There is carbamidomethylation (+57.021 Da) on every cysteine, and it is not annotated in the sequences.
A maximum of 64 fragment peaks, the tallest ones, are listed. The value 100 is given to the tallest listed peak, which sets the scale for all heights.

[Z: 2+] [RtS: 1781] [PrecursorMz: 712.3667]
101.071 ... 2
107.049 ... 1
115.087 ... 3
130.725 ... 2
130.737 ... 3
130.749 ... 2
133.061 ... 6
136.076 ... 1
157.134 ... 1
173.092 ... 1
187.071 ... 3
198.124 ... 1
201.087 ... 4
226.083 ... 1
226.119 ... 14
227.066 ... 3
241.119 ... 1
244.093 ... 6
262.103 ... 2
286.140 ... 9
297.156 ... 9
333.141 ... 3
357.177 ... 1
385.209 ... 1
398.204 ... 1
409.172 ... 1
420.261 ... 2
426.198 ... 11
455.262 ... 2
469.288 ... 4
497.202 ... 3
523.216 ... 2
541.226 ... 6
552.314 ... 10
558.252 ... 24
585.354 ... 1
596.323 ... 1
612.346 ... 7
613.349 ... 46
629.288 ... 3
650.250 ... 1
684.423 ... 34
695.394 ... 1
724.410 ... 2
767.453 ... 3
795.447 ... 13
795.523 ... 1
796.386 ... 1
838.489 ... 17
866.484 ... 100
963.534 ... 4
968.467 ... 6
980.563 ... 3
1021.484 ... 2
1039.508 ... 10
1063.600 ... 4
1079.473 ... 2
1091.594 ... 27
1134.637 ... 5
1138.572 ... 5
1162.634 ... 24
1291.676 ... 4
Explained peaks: {"y1 +N": 133.06, "y2 +E": 262.10, "y3 +A": 333.14, "y5 +PQ": 558.25, "y6 +A": 629.29, "b4": 469.29, "b7 +PSA": 724.41, "b8 +A": 795.45, "b9 +A": 866.48, "b10 +P": 963.53, "b11 +Q": 1091.59, "b12 +A": 1162.63, "b13 +E": 1291.68, "y2-H2O": 244.09, "y5-NH3": 541.23, "a2": 157.13, "a8": 767.45, "a9": 838.49, "a11": 1063.60, "a12": 1134.64, "int(AE-CO)": 173.09, "int(PQ-CO)": 198.12, "int(AE)": 201.09, "int(PQ)": 226.12, "int(APQ)": 297.16, "int(PSAAA)": 398.20, "int(PQAE)": 426.20, "imm(Q)": 101.07}
Proposed peptides:
#1 ALQRPSAAAPQAEN (99%)
Calculated mass: 1422.7215 Da
Mass error: -1.9 ppm
Share of listed intensity explained: 63%
Precursor neutral mass: 1422.719 Da
Order taken from the database: A1-R4, P5-A7

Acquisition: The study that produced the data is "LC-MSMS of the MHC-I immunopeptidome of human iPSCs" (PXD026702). Origin (species): Homo sapiens. Sample details: strain: Fibro-iPSC; material: cells; treatment: untreated; extract: MHC class I immunoprecipitation (W6/32). Keep in mind that nobody digested this sample with a protease before measuring it. Note that the instrument was Q Exactive HF.